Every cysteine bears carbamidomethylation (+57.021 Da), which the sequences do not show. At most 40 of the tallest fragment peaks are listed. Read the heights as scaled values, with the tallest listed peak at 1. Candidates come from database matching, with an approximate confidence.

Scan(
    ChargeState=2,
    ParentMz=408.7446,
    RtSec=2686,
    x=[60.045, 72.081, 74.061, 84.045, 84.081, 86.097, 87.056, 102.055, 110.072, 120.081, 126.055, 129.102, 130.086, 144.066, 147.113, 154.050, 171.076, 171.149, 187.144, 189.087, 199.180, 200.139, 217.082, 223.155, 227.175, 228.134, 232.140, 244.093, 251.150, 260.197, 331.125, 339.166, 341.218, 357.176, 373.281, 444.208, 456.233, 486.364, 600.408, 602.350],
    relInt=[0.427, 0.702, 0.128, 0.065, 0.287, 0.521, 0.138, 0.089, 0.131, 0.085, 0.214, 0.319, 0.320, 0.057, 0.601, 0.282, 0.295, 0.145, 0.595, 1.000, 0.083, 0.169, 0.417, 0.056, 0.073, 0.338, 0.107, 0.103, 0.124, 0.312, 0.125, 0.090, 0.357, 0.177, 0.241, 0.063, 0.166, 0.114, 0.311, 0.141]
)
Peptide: SENILIK
Probability correct: 99%
PTMs: none | Elemental formula: C36H65N9O12 | Precursor mass error: -0.8 ppm | Matched intensity: 68% | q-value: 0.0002 | Protein's organism: Segatella baroniae | Observed mass: 815.475 Da | Order taken from the database: S1-E2
Labelled peaks:
  60.045 a1
  84.045 imm. E-H2O
  84.081 imm. K-NH3
  86.097 imm. L/I
  87.056 imm. N
  102.055 imm. E
  129.102 y1-H2O
  130.086 y1-NH3
  147.113 y1
  189.087 a2
  199.180 internal IL-CO
  200.139 internal NI-CO
  217.082 b2
  227.175 internal IL
  228.134 internal NI
  244.093 internal EN
  260.197 y2
  331.125 b3
  339.166 internal ENI-H2O
  341.218 internal NIL
  357.176 internal ENI
  373.281 y3
  444.208 b4
  486.364 y4
  600.408 y5

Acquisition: Sampled organism(s): Segatella baroniae B14. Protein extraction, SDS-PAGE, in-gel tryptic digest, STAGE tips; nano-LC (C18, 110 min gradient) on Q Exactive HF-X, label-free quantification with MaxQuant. Sample details: strain: B14; material: cells; medium: M2-B. The proteins were cleaved with trypsin. Fragmentation by HCD.